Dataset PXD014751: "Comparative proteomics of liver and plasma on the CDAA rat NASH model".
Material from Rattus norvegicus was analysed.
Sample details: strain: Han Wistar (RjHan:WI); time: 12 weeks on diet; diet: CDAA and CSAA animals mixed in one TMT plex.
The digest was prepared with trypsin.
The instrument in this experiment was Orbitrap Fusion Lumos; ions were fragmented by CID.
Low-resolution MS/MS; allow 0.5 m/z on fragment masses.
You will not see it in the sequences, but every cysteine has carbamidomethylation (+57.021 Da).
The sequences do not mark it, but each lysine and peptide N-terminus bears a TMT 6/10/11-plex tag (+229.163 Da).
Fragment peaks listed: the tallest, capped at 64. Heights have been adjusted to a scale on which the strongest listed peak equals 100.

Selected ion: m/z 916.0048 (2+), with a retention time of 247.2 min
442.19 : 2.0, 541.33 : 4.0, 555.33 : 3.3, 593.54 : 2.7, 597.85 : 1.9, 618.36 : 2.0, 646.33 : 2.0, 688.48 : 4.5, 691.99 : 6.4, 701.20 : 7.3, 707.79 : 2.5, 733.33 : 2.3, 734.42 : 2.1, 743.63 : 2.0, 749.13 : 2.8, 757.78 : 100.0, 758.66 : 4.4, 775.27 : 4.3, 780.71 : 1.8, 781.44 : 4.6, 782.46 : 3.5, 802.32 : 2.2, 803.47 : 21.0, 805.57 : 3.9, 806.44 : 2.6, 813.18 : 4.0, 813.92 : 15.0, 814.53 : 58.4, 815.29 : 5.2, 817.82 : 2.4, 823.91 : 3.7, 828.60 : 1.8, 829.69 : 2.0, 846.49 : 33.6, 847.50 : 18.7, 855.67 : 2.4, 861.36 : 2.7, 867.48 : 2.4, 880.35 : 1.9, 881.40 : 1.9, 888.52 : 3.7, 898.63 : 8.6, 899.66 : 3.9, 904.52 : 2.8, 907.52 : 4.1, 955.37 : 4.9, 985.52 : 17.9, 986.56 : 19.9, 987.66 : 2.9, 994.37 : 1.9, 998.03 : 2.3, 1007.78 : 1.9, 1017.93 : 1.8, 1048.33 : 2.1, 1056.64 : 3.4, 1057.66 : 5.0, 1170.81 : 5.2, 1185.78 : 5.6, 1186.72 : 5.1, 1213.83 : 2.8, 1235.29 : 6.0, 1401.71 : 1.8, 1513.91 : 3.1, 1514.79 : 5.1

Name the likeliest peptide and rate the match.
TSTVDLPIESQLLW, probability 0.99

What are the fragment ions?
  541.33 y4-18
  618.36 b4
  646.33 y5
  733.33 b5
  775.27 y6
  846.49 b6
  847.50 b6 M+1
  888.52 y7
  985.52 y8
  1056.64 b8
  1185.78 b9
  1186.72 b9 M+1
  1213.83 y10
  1513.91 b12

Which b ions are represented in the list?
b4, b5, b6, b8, b9 and b12.

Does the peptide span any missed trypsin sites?
No missed cleavages.